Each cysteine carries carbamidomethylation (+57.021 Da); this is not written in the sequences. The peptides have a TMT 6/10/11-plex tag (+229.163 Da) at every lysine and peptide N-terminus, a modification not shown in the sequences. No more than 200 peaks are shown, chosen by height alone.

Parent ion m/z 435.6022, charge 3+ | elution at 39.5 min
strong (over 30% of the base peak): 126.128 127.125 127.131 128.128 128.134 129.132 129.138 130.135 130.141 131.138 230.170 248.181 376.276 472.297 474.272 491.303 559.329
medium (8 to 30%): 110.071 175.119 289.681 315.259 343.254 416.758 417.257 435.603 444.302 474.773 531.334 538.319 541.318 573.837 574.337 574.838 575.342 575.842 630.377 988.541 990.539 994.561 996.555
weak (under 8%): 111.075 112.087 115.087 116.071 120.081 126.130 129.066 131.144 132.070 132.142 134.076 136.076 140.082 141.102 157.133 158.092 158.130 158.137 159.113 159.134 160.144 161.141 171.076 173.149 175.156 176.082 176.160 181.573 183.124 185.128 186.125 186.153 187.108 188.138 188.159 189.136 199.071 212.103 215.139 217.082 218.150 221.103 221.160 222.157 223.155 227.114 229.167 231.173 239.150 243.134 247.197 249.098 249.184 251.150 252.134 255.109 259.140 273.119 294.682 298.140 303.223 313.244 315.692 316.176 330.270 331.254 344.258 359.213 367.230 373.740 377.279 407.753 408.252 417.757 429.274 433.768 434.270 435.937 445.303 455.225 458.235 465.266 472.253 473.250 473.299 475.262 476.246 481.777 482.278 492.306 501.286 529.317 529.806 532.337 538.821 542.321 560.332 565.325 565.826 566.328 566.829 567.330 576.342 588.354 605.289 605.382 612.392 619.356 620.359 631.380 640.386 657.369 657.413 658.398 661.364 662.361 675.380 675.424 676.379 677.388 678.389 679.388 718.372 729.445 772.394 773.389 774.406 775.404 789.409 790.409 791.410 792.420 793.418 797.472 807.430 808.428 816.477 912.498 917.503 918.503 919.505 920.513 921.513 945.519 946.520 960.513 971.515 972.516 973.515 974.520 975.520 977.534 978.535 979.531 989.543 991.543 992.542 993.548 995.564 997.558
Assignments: imm R-NH3 (112.087), tag reporter (126.128), tag reporter (126.130), tag reporter (127.125), tag reporter (127.131), tag reporter (128.128), tag reporter (128.134), tag reporter (129.132), tag reporter (129.138), tag reporter (130.135), tag reporter (130.141), tag reporter (131.138), tag reporter (131.144), tag reporter isotope (132.142), tag ion (230.170), tag ion isotope (231.173), a1 (315.259), y3-NH3++ (315.692), b1 (343.254), b1 isotope (344.258), y4++ (373.740), y1 (376.276), y1 isotope (377.279), b5++ (407.753), b5++ isotope (408.252), parent+++ (435.603), parent+++ isotope (435.937), a2 (444.302), a2 isotope (445.303), internal SVRD (458.235), b6++ (465.266), internal ESVR (472.253), b2 (472.297), b2 isotope (473.299), y2-NH3 (474.272), y6++ (481.777), y6++ isotope (482.278), y2 (491.303), y2 isotope (492.306), a3 (531.334), a3 isotope (532.337), b3-H2O (541.318), b3-H2O isotope (542.321), b3 (559.329), b3 isotope (560.332), y3-NH3 (630.377), y3-NH3 isotope (631.380), b4-H2O (640.386), b4 (658.398), y4-NH3 (729.445), b5-NH3 (797.472), y5-NH3 (816.477), b6-NH3 (912.498), y6-NH3 (945.519), y6-NH3 isotope (946.520)
Sequences that fit:
- LESVRDK (98%)
Share of listed intensity explained: 66%
Backbone bonds with an ion: 6 of 6
Species: Mus musculus
Measured neutral mass: 1303.785 Da
Residues the ladder does not order: none

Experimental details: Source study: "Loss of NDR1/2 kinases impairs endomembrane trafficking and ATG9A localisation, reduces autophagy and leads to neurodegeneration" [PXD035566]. Material from Mus musculus was analysed. Sample details: strain: C57BL/6J background; material: hippocampus; time: postnatal day 20; extract: total proteome (phospho-enrichment flow-through), high-pH reversed-phase fraction; tmt mix: 5 control and 5 Ndr1/2 double knockout hippocampi; fraction: high-pH fraction 4. Peptides were produced with trypsin as the protease. The instrument in this experiment was Orbitrap Eclipse; ions were fragmented by HCD.